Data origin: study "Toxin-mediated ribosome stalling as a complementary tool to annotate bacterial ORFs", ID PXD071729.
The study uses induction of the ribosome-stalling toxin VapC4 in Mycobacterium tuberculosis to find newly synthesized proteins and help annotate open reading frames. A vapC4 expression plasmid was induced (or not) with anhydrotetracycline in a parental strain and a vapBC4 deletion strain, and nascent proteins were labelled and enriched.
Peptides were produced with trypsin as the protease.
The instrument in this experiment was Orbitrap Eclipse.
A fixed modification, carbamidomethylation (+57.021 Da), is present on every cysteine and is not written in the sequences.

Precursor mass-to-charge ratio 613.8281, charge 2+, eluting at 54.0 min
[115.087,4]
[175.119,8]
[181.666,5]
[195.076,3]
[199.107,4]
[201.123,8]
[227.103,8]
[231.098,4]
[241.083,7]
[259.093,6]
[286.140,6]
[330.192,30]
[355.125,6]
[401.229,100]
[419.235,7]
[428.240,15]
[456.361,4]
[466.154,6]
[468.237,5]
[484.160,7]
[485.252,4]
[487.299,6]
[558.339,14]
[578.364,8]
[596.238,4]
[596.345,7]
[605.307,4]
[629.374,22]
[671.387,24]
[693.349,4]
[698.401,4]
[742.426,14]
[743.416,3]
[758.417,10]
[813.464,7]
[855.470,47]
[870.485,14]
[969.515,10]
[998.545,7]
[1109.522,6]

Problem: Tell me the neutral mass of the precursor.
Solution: It comes to 1225.642 Da, via (m/z − 1.00728) × 2.

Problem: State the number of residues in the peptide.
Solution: The peptide is 14 residues long.

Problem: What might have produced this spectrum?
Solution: DLGAGAAPGIAASR, confident, 99%

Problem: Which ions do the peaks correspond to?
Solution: 175.119 y1 +R | 671.387 y7 | 742.426 y8 +A | 813.464 y9 +A | 870.485 y10 +G | 998.545 y12 +GA | 286.140 b3 +DLG | 201.123 a2